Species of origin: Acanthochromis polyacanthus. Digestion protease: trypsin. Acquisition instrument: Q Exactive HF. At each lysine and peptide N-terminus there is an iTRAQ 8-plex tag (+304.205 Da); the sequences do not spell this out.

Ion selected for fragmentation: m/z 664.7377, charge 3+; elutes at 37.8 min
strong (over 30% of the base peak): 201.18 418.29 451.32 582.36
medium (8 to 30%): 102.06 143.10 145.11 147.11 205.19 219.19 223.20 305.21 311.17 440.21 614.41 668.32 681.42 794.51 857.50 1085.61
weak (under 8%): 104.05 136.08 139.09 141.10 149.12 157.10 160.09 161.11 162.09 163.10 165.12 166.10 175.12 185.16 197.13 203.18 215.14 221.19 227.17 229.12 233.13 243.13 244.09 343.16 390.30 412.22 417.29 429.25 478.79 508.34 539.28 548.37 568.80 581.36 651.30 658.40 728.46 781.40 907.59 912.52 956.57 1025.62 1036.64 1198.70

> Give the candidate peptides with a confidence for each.
IPVNEVELLVMK - 99%

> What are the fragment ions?
418.29 b1 | 451.32 y1 | 582.36 y2 | 681.42 y3 | 1085.61 b7 | 857.50 b5 | 668.32 int PVNEVE | 305.21 tag ion | 440.21 int PVNE | 614.41 b3 | 102.06 immonium E | 794.51 y4 | 311.17 int PVN | 244.09 int NE | 728.46 b4 | 1198.70 b8 | 229.12 int EV | 390.30 a1 | 956.57 b6 | 539.28 int PVNEV | 197.13 int PV | 1036.64 y6 | 907.59 y5 | 243.13 int EL | 104.05 immonium M | 227.17 int LL | 343.16 int VNE

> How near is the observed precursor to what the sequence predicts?
Error -1.9 ppm vs. calculated m/z 664.7390.

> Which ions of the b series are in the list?
b1, b3, b4, b5, b6, b7 and b8.

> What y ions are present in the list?
y1, y2, y3, y4, y5 and y6.

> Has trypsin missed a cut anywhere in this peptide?
Zero missed sites.